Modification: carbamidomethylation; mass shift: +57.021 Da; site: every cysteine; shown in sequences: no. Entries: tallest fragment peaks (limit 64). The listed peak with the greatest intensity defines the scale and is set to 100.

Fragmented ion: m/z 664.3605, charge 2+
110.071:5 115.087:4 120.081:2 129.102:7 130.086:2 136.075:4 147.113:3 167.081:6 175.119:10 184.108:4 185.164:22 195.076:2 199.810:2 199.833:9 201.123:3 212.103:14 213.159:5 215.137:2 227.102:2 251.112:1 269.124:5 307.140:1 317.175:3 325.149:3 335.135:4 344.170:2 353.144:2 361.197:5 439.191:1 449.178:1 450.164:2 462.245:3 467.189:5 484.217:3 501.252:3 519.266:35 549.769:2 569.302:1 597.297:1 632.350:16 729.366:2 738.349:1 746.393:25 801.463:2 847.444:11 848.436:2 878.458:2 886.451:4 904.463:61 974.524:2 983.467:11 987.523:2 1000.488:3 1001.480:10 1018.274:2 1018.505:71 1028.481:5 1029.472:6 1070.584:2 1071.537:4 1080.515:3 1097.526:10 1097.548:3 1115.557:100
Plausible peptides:
1) VIPNGTNLGTWR: secure
Chemical formula: C59H94N18O17
Protein match: Enoyl-[acyl-carrier-protein] reductase, mitochondrial (LOC411662, A0A7M7R813)
Organism: Apis mellifera
Annotation:
y1	175.119
int PN-CO	184.108
a2	185.164
int PN	212.103
b2	213.159
int PNG	269.124
y2-NH3	344.170
y2	361.197
y3	462.245
int PNGTN	484.217
y4-H2O	501.252
y4	519.266
y10-NH3(2+)	549.769
int PNGTNL	597.297
y5	632.350
y6-NH3	729.366
y6	746.393
y7	847.444
y8-H2O	886.451
y8	904.463
y9-H2O	1000.488
y9-NH3	1001.480
y9	1018.505
y10-H2O	1097.548
y10	1115.557

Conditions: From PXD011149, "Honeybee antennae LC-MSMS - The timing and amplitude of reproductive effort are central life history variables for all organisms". Sample origin: Apis mellifera. Nurse bee antennae homogenized in liquid nitrogen, urea/thiourea/CHAPS lysis, trypsin digestion, high pH reversed-phase fractionation into 7 fractions; nano-LC-MS/MS on Q Exactive HF with EASY-nLC 1200; label-free quantification in PEAKS. The digest was prepared with trypsin.